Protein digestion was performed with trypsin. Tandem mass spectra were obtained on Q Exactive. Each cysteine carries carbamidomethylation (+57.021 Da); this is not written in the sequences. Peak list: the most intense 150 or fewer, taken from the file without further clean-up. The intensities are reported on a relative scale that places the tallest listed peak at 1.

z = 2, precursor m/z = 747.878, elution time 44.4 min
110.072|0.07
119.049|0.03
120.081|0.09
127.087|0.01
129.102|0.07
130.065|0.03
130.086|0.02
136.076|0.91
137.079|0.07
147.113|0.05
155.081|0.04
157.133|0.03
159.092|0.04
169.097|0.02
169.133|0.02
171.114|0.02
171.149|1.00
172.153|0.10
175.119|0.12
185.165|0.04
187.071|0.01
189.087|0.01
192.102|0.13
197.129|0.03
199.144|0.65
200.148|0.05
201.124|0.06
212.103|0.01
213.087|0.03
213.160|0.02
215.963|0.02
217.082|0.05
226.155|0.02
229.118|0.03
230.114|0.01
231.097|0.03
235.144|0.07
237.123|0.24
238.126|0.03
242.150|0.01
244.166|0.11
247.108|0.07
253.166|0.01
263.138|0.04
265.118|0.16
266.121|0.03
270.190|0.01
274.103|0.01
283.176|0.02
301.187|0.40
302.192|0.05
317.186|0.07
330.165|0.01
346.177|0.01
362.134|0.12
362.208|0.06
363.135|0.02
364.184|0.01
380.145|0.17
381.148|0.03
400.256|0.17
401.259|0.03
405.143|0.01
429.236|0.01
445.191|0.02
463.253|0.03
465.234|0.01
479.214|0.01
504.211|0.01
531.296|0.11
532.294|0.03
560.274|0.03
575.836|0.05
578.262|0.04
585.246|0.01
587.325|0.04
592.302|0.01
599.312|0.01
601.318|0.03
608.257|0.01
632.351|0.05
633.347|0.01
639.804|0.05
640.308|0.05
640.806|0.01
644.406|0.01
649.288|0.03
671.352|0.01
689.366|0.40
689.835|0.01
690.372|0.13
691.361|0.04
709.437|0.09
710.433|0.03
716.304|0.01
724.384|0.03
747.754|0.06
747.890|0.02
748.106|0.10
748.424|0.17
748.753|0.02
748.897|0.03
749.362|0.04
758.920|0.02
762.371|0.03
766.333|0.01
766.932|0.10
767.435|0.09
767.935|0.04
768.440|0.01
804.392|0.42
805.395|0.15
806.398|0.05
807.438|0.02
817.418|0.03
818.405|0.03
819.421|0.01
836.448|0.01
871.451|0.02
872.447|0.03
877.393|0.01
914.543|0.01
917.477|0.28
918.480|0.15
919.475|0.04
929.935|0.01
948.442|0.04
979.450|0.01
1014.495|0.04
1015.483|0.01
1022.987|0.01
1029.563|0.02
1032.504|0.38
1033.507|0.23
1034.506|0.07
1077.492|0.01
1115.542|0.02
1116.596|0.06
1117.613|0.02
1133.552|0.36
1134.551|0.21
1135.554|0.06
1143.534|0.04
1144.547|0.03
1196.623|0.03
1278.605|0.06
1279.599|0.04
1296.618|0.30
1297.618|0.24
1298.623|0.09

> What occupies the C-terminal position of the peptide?
It is lysine (K).

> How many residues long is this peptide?
The peptide has 14 residues.

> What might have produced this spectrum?
VVYTDLDGTMVGPK
Posterior probability: 0.99

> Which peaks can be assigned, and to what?
y1 at 147.113 | y2 at 244.166 | y3 at 301.187 | y4 at 400.256 | y5 at 531.296 | y7 at 689.366 | y8 at 804.392 | y9 at 917.477 | y10 at 1032.504 | y11 at 1133.552 | y12 at 1296.618 | b2 at 199.144 | b3 at 362.208 | b4 at 463.253 | b6 at 691.361 | y1-H2O at 129.102 | y1-NH3 at 130.086 | y2-H2O at 226.155 | y3-H2O at 283.176 | y7-H2O at 671.352 | y10-H2O at 1014.495 | y10-NH3 at 1015.483 | y11-H2O at 1115.542 | y12-H2O at 1278.605 | y12-H2O(2+) at 639.804 | y13-NH3(2+) at 689.835 | b5-H2O at 560.274 | b10-H2O at 1077.492 | a2 at 171.149 | int. GP-CO at 127.087 | int. GP at 155.081 | int. TD-CO at 189.087 | int. DL-CO at 201.124 | int. TD at 217.082 | int. DL at 229.118 | int. VY-CO at 235.144 | int. YT-CO at 237.123 | int. YT-H2O at 247.108 | int. VY at 263.138 | int. YT at 265.118 | int. DGT at 274.103 | int. TDL at 330.165 | int. VYT-H2O at 346.177 | int. YTD-H2O at 362.134 | int. VYT at 364.184 | int. YTD at 380.145 | int. DGTM at 405.143 | int. TDLD at 445.191 | int. VYTD at 479.214 | Imm-Y at 136.076 | Imm-Y 13C at 137.079 | a2 13C at 172.153 | b2 13C at 200.148 | int. YT-CO 13C at 238.126 | int. YT 13C at 266.121 | y3 13C at 302.192 | int. YTD-H2O 13C at 363.135 | int. YTD 13C at 381.148 | y4 13C at 401.259 | y12-H2O(2+) 13C at 640.308 | y12-H2O(2+) 13C2 at 640.806 | y7 13C at 690.372 | y8 13C at 805.395 | y8 13C2 at 806.398 | y9 13C at 918.480 | y10 13C at 1033.507 | y10 13C2 at 1034.506 | y11 13C at 1134.551 | y11 13C2 at 1135.554 | y12-H2O 13C at 1279.599 | y12 13C at 1297.618 | y12 13C2 at 1298.623